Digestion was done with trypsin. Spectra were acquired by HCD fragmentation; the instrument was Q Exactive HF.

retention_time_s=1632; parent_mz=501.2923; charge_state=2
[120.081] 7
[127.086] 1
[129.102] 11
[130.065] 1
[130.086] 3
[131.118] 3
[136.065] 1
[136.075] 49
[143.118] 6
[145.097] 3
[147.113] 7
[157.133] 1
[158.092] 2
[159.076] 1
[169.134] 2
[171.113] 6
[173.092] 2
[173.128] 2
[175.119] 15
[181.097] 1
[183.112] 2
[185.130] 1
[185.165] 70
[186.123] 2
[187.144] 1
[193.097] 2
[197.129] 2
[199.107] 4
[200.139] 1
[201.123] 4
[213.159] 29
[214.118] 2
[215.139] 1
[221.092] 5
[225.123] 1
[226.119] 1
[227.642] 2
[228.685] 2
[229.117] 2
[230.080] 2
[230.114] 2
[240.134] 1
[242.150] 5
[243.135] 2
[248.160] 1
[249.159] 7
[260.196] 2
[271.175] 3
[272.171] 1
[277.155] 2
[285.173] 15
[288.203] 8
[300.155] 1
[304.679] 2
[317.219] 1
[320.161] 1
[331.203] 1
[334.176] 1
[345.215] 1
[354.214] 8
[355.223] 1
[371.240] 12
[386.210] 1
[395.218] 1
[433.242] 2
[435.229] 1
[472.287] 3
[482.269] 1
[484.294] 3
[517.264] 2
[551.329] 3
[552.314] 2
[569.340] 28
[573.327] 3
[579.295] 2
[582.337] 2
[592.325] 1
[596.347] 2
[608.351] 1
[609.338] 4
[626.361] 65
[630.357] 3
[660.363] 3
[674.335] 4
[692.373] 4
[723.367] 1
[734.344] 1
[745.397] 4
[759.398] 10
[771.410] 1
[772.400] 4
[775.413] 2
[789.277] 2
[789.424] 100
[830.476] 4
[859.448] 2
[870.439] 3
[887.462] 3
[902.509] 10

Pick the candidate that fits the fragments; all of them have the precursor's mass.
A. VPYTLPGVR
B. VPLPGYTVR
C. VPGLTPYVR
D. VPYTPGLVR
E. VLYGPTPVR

VLYGPTPVR, labeled E.

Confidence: confident
Interpreted peaks:
mz,ion
136.075,immonium Y
158.092,y1-NH3
169.134,internal PV-CO
171.113,internal PT-CO
175.119,y1
181.097,internal PT-H2O
185.165,a2
193.097,internal YG-CO
197.129,internal PV
199.107,internal PT
213.159,b2
221.092,internal YG
227.642,y4-H2O^2+
249.159,internal LY-CO
277.155,internal LY
285.173,y5^2+
304.679,y6-H2O^2+
334.176,internal LYG
354.214,y3-NH3
371.240,y3
386.210,y7-H2O^2+
395.218,y7^2+
433.242,b4
472.287,y4
551.329,y5-H2O
552.314,y5-NH3
569.340,y5
608.351,y6-H2O
609.338,y6-NH3
626.361,y6
771.410,y7-H2O
772.400,y7-NH3
789.424,y7
902.509,y8